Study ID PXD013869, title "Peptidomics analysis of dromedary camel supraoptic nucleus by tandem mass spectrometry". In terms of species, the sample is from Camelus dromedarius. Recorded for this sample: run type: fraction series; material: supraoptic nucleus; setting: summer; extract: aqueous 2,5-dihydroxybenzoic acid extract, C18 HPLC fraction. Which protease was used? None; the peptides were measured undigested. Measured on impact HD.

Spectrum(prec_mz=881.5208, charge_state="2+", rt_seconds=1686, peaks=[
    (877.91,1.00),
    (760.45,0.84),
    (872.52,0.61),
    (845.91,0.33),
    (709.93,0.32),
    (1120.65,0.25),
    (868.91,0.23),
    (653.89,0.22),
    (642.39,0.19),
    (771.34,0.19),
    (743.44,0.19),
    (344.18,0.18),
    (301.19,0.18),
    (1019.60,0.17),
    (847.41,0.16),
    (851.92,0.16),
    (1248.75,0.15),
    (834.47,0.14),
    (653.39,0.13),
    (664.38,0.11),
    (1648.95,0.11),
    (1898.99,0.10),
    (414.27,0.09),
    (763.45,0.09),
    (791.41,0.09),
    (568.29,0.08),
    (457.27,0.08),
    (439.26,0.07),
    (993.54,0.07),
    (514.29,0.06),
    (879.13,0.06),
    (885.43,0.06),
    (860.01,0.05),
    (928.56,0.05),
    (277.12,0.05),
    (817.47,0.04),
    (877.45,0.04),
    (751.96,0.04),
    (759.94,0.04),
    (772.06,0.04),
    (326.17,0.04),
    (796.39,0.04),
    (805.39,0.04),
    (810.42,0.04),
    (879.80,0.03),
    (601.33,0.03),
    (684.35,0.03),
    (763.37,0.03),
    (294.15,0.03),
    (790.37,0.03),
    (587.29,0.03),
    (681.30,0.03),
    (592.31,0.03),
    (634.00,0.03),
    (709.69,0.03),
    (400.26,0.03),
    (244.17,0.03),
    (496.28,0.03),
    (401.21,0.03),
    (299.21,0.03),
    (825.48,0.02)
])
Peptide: LETLGKTGKAVSYLGPK (firm)
PTMs: none; Calculated monoisotopic mass: 1761.0036 Da; Precursor error: +13.3 ppm; Intensity explained: 56%; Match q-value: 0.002; Protein: Copper transport protein ATOX1 (Cadr_000004922, A0A5N4ECW3); Taxon: Camelus dromedarius
Fragment annotation: {"y15^2+": 760.45, "prec-H2O^2+": 872.52, "y14^2+": 709.93, "y11": 1120.65, "b6": 642.39, "b7": 743.44, "b3": 344.18, "y3": 301.19, "y10": 1019.60, "y12": 1248.75, "y8": 834.47, "y13^2+": 653.39, "y6": 664.38, "y16": 1648.95, "y4": 414.27, "y7": 763.45, "b4": 457.27, "b4-H2O": 439.26, "b5": 514.29, "b9": 928.56, "y8-NH3": 817.47, "y15-NH3^2+": 751.96, "b15^2+": 759.94, "b3-H2O": 326.17, "int(TLGK)": 400.26, "y2": 244.17, "b5-H2O": 496.28, "int(ETLG)": 401.21, "int(LGK)": 299.21}